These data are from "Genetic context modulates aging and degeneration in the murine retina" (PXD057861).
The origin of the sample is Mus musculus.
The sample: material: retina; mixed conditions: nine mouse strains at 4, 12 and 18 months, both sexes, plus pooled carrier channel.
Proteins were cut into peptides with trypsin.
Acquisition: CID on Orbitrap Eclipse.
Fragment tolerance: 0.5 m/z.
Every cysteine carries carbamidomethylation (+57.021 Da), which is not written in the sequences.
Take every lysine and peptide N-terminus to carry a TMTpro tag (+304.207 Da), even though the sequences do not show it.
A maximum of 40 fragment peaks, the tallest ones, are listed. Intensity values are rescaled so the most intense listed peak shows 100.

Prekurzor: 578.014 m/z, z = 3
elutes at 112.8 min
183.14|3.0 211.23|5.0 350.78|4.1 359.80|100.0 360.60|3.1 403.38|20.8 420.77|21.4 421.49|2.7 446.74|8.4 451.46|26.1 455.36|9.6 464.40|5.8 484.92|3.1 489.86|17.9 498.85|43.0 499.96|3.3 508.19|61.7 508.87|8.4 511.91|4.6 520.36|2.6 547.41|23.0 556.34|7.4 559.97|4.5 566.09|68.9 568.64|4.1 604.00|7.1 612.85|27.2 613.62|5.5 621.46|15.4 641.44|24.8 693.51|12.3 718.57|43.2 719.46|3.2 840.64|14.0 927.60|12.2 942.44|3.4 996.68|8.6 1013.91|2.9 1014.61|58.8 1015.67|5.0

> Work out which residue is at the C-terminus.
Lysine, written K.

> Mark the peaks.
ion	m/z
y4(2+)	359.80
y5(2+)	403.38
b4(2+)	420.77
y6(2+)	446.74
y1	451.46
b5-H2O(2+)	455.36
b5(2+)	464.40
b6-H2O(2+)	498.85
b6(2+)	508.19
y7(2+)	520.36
b7-H2O(2+)	547.41
b7(2+)	556.34
b8-H2O(2+)	604.00
b8(2+)	612.85
y3	621.46
b3	693.51
y4	718.57
y4 M+1	719.46
b4	840.64
b5	927.60
b6-H2O	996.68
b6	1014.61
b6 M+1	1015.67

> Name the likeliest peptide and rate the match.
FQLFSSPLGK - 99%

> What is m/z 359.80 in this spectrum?
The annotation at m/z 359.80 is y4(2+), which stands for the last 4 residues (PLGK), charge 2+.

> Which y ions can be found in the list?
y1, y3, y4, y5, y6 and y7.

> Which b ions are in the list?
b3, b4, b5, b6, b7 and b8.

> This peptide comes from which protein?
Serotransferrin (Tf, Q921I1), residues 301 to 310.